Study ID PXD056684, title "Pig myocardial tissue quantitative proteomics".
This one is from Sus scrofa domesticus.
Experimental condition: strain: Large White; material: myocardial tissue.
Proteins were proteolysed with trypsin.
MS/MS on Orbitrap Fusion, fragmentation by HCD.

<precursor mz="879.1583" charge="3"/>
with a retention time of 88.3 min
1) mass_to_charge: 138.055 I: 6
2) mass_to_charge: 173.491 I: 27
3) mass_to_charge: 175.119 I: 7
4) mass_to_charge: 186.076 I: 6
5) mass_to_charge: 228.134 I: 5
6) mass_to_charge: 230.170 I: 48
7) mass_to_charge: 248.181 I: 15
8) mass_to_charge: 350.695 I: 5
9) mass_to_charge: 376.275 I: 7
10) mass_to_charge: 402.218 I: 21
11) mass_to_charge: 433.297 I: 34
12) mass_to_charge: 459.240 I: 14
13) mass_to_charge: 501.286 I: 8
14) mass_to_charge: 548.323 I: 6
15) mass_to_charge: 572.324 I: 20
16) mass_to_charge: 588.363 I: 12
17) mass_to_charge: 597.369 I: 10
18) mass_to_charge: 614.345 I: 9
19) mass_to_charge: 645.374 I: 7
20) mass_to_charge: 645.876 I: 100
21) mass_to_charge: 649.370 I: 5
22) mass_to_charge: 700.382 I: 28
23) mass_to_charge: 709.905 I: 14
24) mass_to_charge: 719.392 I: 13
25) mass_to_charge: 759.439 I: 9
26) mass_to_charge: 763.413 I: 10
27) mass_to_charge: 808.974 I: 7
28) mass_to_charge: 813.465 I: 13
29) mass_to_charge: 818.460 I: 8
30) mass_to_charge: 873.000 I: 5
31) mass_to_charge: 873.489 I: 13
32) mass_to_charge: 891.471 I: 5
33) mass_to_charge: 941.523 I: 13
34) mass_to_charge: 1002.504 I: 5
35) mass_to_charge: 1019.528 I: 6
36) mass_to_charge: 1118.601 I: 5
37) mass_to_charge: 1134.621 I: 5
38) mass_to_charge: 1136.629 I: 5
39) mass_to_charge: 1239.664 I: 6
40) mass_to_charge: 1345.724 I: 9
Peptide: [TMT6plex]-GDVAFVK[TMT6plex]DQVVQQNTDGK[TMT6plex] (99%)
PTMs: a TMT 6/10/11-plex tag on the N-terminus, a TMT 6/10/11-plex tag on K7 and a TMT 6/10/11-plex tag on K18
Chemical formula: C107[13C]12H194N27[15N]3O36
Monoisotopic mass: 2634.4586 Da
Error: -2.1 ppm
Matched intensity: 68%
Backbone bonds with an ion: 16 of 17
Observed mass: 2634.453 Da
Fragment ions:
228.134 → internal QV
230.170 → whole tag
376.275 → y1
402.218 → b2
433.297 → y2
501.286 → b3
548.323 → y3
572.324 → b4
588.363 → b7++
645.876 → b8++
649.370 → y4
709.905 → b9++
719.392 → b5
759.439 → b10++
763.413 → y5
808.974 → b11++
818.460 → b6
873.000 → b12++
873.489 → p-NH3+++
891.471 → y6
1002.504 → y7-NH3
1019.528 → y7
1118.601 → y8
1345.724 → y10